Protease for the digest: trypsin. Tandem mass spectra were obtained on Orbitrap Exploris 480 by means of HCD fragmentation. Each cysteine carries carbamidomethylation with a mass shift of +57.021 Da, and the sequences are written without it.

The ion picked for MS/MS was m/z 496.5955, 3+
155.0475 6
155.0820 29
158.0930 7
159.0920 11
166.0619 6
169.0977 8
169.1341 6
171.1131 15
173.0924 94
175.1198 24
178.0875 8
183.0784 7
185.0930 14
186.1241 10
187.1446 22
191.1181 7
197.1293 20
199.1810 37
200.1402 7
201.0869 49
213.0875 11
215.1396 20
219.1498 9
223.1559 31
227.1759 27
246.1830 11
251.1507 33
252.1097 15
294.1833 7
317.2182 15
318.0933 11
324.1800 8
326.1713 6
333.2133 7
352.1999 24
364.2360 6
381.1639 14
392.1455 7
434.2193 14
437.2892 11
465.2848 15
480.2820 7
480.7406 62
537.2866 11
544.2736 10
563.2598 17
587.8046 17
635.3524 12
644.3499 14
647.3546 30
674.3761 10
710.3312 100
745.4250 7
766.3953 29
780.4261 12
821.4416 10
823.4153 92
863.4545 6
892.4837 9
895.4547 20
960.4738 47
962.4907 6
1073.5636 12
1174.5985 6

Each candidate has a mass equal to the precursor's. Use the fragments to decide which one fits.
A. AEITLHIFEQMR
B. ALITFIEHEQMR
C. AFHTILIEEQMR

A, i.e. AEITLHIFEQMR. A count of matched b and y ions gives 13 for A, 3 for B and 3 for C.

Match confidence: high
Labelled peaks: 175.1198: y1, 434.2193: y3, 563.2598: y4, 710.3312: y5, 823.4153: y6, 960.4738: y7, 480.7406: y7 2+, 1073.5636: y8, 537.2866: y8 2+, 1174.5985: y9, 587.8046: y9 2+, 644.3499: y10 2+, 201.0869: b2, 158.0930: y1-NH3, 635.3524: y10-H2O 2+, 183.0784: b2-H2O, 647.3546: b6-H2O, 324.1800: b6-H2O 2+, 173.0924: a2, 187.1446: internal IT-CO, 197.1293: internal IT-H2O, 215.1396: internal IT, 223.1559: internal LH-CO, 251.1507: internal LH, 352.1999: internal TLH, 364.2360: internal LHI, 465.2848: internal ITLH